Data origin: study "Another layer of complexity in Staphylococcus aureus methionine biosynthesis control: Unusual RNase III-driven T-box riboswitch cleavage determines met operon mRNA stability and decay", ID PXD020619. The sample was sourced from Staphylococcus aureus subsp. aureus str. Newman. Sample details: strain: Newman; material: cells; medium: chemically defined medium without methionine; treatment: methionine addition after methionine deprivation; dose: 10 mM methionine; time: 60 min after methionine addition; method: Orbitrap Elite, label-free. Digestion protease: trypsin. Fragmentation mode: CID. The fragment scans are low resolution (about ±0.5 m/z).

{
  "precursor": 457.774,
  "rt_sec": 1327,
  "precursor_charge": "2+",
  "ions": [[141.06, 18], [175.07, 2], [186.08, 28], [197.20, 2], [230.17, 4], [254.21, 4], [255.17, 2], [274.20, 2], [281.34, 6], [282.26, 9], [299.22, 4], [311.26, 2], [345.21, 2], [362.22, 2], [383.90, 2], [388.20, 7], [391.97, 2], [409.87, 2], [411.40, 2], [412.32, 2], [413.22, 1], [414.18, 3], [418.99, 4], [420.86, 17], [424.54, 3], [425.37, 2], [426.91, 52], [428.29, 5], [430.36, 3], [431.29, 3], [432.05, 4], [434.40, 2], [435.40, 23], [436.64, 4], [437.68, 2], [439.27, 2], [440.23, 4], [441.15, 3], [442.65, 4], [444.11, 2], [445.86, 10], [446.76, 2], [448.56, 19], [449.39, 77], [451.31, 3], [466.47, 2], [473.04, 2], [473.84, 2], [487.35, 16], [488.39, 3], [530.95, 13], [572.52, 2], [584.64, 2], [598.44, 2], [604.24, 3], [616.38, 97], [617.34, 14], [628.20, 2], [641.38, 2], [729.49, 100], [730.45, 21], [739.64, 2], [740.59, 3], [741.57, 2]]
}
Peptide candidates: {"(cam)-KLEVNVR": "50%", "K(cam)LEVNVR": "40%"}
The peaks do not settle the modification site.
Species: Staphylococcus aureus; Neutral mass: 913.533 Da
Annotated peaks for the first candidate:
m/z 388.20: y3 +NVR
m/z 487.35: y4 +V
m/z 616.38: y5 +E
m/z 729.49: y6 +L
m/z 186.08: b1 +(cam)-K
m/z 299.22: b2 +L
m/z 428.29: b3 +E
m/z 740.59: b6 +VNV
m/z 281.34: b2-H2O
m/z 282.26: b2-NH3
m/z 411.40: b3-NH3
m/z 448.56: prec-H2O²⁺
m/z 488.39: y4 M+1
m/z 617.34: y5 M+1
m/z 730.45: y6 M+1
m/z 741.57: b6 M+1